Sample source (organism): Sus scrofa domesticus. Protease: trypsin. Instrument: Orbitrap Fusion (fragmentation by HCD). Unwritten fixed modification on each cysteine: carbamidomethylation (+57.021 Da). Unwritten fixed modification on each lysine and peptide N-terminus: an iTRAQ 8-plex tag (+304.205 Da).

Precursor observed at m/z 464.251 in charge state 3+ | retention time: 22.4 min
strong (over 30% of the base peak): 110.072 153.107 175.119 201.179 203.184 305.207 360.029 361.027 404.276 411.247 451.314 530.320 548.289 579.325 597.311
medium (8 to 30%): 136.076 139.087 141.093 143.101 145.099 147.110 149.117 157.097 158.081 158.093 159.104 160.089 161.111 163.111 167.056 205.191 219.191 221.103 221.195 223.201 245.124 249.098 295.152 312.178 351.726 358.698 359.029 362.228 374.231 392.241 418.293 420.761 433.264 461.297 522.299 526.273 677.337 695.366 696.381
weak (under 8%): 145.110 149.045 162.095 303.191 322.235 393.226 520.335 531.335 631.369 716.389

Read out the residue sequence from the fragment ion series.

The 3+ precursor ion, m/z 464.251, has neutral mass 1389.731 Da.

y ions in order from the C-terminus, measured from water plus a proton (19.018):
y1 175.119: +156.101 = R
y2 312.178: +137.059 = H
y3 411.247: +99.069 = V
y4 526.273: +115.026 = D
y5 597.311: +71.038 = A
y6 696.381: +99.070 = V
Step from the last y ion to MH+: 694.36 = a gap (residues unknown)

Result: {694.36}VADVHR, incomplete where a mass is shown.

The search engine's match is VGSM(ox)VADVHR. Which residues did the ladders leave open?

(itraq8)-VGSM(ox) weighs 694.363, for the gap of 694.36.
The whole peptide comes to 1389.734 Da, against 1389.731 measured.

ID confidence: very strong, 99%
Annotation:
ion	m/z
y1	175.119
y2	312.178
y3	411.247
y4	526.273
y5	597.311
y6	696.381
b4	695.366
y1-NH3	158.093
y2-NH3	295.152
b3-H2O	530.320
b4-CH4SO	631.369
a3	520.335
immonium H	110.072